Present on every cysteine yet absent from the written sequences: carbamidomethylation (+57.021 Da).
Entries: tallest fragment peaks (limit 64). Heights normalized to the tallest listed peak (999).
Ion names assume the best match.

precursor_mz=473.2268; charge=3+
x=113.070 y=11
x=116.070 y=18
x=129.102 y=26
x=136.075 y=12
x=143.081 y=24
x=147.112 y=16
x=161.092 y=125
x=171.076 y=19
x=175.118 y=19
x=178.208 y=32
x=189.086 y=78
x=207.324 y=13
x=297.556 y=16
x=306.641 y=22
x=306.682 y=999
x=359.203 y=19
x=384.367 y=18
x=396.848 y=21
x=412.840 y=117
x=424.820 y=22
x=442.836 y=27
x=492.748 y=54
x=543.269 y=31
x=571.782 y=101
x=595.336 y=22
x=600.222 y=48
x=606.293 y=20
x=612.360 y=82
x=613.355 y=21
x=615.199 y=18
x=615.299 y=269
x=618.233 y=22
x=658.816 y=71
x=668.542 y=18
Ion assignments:
161.092 → a2
171.076 → b2-H2O
175.118 → y1
189.086 → b2
306.682 → y5(2+)
359.203 → y3
492.748 → y9(2+)
543.269 → y10(2+)
571.782 → y11(2+)
595.336 → y5-NH3
606.293 → y12-H2O(2+)
612.360 → y5
615.299 → y12(2+)
658.816 → y13(2+)
Best candidate: TSSGTGAEDPRPSR (0.99)
Chemical formula: C55H92N20O24; Theoretical neutral mass: 1416.6593 Da; Explained intensity: 79%

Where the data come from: The sample: run type: standard; material: synthetic tryptic peptide pool. Note that the data were acquired on Orbitrap Fusion ETD with HCD fragmentation. No biological sample was used; the peptides were synthesised.